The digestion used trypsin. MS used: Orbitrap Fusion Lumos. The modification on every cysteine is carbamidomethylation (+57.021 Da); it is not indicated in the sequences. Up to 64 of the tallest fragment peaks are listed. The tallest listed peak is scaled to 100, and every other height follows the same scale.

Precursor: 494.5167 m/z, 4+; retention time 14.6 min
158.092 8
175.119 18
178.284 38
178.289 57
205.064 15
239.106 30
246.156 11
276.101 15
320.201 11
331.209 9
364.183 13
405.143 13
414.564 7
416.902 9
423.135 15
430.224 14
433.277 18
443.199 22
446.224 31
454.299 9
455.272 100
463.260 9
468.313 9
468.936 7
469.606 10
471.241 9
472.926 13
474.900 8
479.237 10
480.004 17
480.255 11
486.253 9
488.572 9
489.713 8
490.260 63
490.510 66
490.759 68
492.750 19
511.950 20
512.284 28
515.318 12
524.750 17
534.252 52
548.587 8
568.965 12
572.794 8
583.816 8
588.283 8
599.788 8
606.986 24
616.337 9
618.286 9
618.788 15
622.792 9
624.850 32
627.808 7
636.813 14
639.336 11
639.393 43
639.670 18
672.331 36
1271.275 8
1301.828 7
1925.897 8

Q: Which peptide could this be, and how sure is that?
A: RGGGNERPQNNRPAAKPR
Conf.: 99%
Other candidates: n/a

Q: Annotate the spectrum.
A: 455.272 = y8^2+, 490.759 = parent-NH3^4+ 2nd isotope, 490.510 = parent-NH3^4+ isotope, 490.260 = parent-NH3^4+, 639.393 = y6, 624.850 = y11^2+, 446.224 = b12^3+, 512.284 = y13^3+ isotope, 606.986 = y17^3+, 511.950 = y13^3+, 175.119 = y1, 524.750 = b10-H2O^2+, 364.183 = b7^2+, 320.201 = y6^2+, 616.337 = y11-NH3^2+, 416.902 = y11^3+, 158.092 = y1-NH3, 468.936 = y12^3+